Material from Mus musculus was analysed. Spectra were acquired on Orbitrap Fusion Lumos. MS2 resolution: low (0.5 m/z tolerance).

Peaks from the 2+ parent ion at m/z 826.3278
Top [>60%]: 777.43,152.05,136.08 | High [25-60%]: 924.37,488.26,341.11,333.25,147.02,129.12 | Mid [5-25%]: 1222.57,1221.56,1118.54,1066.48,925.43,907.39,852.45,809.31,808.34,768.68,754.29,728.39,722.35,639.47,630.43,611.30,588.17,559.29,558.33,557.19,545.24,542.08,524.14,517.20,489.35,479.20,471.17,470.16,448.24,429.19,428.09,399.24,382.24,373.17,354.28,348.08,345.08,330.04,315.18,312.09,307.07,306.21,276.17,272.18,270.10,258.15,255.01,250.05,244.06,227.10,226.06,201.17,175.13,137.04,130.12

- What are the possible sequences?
  RDTDAYSDLS(ph)DGEK
ID confidence: very strong, 99%

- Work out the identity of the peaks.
  imm Y 136.08; precursor-H3PO4++ 777.43; b8 924.37; b4 488.26; y1 147.02; a1 129.12; y3 333.25; b11-H3PO4 1221.56; y6-H3PO4 630.43; b6 722.35; b2 272.18; b5 559.29; y2 276.17; y2-H2O 258.15; y6 728.39; y4 448.24; b8 isotope 925.43; b7 809.31; b4-NH3 471.17; b4-H2O 470.16; b8-NH3 907.39; b11-H3PO4 isotope 1222.57; y3-H2O 315.18; b3 373.17; y5-H3PO4 517.20; y10-H3PO4 1066.48; b4 isotope 489.35; b11-H3PO4++ 611.30